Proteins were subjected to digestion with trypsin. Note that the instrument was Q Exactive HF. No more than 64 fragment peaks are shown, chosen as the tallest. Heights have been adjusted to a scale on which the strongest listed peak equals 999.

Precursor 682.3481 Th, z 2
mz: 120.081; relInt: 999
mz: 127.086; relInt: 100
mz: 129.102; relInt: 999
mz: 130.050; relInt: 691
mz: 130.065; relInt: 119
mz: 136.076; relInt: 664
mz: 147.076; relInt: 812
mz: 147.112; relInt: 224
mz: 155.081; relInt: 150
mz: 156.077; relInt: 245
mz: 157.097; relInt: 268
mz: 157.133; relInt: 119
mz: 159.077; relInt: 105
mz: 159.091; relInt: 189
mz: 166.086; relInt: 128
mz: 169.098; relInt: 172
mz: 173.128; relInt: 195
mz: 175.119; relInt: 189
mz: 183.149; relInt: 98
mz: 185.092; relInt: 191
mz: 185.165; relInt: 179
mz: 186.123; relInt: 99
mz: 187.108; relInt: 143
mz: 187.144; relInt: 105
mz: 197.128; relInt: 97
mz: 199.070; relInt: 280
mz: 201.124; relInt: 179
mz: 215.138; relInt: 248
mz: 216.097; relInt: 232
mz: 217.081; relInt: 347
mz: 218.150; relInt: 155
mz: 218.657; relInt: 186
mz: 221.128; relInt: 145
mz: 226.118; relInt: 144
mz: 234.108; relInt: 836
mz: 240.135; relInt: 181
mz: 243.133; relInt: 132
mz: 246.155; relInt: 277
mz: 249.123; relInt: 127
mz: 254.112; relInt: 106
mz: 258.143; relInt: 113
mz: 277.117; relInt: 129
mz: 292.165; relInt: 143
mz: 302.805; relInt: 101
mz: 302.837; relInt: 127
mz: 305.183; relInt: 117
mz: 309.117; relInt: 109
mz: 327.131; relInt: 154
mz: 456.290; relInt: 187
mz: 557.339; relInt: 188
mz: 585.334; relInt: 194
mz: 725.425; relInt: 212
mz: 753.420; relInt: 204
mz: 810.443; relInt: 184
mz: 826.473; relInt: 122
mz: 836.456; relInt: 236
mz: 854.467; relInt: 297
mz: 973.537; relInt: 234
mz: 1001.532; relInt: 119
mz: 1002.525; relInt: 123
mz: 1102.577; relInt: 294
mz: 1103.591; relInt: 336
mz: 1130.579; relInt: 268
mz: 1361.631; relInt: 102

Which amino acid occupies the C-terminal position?
Glutamine, written Q.

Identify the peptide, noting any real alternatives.
LSVREPATFESQ
Assignment confidence: 0.99
Other candidates: -

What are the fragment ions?
120.081 imm. F
130.050 y1-NH3
147.076 y1
173.128 a2
201.124 b2
216.097 y2-H2O
217.081 y2-NH3
234.108 y2
456.290 b4
557.339 a5
585.334 b5
725.425 a7
753.420 b7
826.473 a8
836.456 b8-H2O
854.467 b8
973.537 a9
1001.532 b9
1102.577 a10
1130.579 b10